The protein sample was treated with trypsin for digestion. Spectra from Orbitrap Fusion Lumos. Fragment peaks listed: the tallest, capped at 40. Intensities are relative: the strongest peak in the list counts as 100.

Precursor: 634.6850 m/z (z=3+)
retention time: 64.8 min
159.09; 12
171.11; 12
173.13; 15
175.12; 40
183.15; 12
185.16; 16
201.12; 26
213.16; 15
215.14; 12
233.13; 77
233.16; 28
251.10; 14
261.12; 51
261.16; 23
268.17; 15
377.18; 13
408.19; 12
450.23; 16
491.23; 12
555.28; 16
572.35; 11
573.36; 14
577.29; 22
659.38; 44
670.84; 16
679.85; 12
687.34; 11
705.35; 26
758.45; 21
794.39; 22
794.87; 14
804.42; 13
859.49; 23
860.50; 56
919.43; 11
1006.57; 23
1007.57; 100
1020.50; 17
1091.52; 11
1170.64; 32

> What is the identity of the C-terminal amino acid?
The residue is arginine (R).

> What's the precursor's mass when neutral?
Neutral mass = 3 × (m/z − 1.00728) = 1901.033 Da.

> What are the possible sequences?
LFLGLPGLATDVQTVSN[Deamidated]R
ID confidence: 0.98

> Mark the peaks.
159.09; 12 unknown
171.11; 12 unknown
173.13; 15 unknown
175.12; 40 y1
183.15; 12 unknown
185.16; 16 unknown
201.12; 26 unknown
213.16; 15 unknown
215.14; 12 unknown
233.13; 77 unknown
233.16; 28 a2
251.10; 14 unknown
261.12; 51 unknown
261.16; 23 b2
268.17; 15 internal GLP
377.18; 13 y3
408.19; 12 unknown
450.23; 16 unknown
491.23; 12 unknown
555.28; 16 internal PGLATD
572.35; 11 unknown
573.36; 14 unknown
577.29; 22 y5
659.38; 44 unknown
670.84; 16 y13-H2O++
679.85; 12 y13++
687.34; 11 y6-H2O
705.35; 26 y6
758.45; 21 unknown
794.39; 22 unknown
794.87; 14 unknown
804.42; 13 y7
859.49; 23 unknown
860.50; 56 unknown
919.43; 11 unknown
1006.57; 23 unknown
1007.57; 100 unknown
1020.50; 17 y9
1091.52; 11 y10
1170.64; 32 unknown

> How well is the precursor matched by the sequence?
Error +3.9 ppm vs. calculated m/z 634.6826.

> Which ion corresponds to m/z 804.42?
The annotation at m/z 804.42 is y7, which stands for the last 7 residues (VQTVSNR), charge 1+.